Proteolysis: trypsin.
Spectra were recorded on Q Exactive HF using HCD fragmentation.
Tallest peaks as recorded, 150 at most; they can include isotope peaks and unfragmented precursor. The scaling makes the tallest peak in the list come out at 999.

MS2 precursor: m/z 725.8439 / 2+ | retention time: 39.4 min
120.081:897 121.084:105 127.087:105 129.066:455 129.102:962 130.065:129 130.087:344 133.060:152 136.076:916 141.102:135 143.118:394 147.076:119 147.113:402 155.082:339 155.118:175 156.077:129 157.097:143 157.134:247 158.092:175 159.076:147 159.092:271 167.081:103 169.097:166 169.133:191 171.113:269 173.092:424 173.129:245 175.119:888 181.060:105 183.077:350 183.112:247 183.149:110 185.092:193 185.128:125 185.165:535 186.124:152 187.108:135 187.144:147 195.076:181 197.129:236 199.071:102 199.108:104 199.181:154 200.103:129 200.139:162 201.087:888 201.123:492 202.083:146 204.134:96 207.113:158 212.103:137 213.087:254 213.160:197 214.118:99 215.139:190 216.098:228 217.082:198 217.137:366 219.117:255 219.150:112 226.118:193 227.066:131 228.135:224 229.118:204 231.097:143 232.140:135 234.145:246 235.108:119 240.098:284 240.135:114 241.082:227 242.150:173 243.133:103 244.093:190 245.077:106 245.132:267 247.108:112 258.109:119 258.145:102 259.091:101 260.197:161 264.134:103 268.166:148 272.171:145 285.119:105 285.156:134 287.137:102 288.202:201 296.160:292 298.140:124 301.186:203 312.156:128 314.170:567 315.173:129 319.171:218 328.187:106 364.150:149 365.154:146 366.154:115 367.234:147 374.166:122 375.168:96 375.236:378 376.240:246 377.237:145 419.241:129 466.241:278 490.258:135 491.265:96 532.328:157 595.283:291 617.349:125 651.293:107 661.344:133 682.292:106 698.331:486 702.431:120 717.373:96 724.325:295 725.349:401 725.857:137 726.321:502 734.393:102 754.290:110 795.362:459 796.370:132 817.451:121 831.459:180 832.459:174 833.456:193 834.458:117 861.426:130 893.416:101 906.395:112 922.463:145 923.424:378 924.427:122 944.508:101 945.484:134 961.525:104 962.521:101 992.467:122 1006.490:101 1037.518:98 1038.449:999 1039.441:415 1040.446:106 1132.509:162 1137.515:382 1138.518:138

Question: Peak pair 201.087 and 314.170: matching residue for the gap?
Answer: Taking the difference yields 113.083, in agreement with leucine or isoleucine (L/I), residue mass 113.084.

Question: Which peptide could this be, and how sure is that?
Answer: EALVDQAEEFSGR
Confidence in the match: 99%

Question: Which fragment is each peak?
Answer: 120.081 (immonium F), 121.084 (immonium F 13C), 158.092 (y1-NH3), 173.092 (a2), 175.119 (y1), 183.077 (b2-H2O), 201.087 (b2), 232.140 (y2), 296.160 (b3-H2O), 314.170 (b3), 315.173 (b3 13C), 319.171 (y3), 328.187 (int. LVD), 364.150 (int. EFS), 466.241 (y4), 595.283 (y5), 795.362 (y7), 796.370 (y7 13C), 906.395 (y8-NH3), 923.424 (y8), 924.427 (y8 13C), 1038.449 (y9), 1132.509 (b10), 1137.515 (y10), 1138.518 (y10 13C)

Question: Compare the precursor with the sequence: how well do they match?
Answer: The calculated value is m/z 725.8441, and the resulting error is -0.2 ppm.

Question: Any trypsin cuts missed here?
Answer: None present.

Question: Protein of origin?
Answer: Cytochrome P450 2A4 (Cyp2a4, P15392), residues 89 to 101 (not unique: other genes encoding it, 1).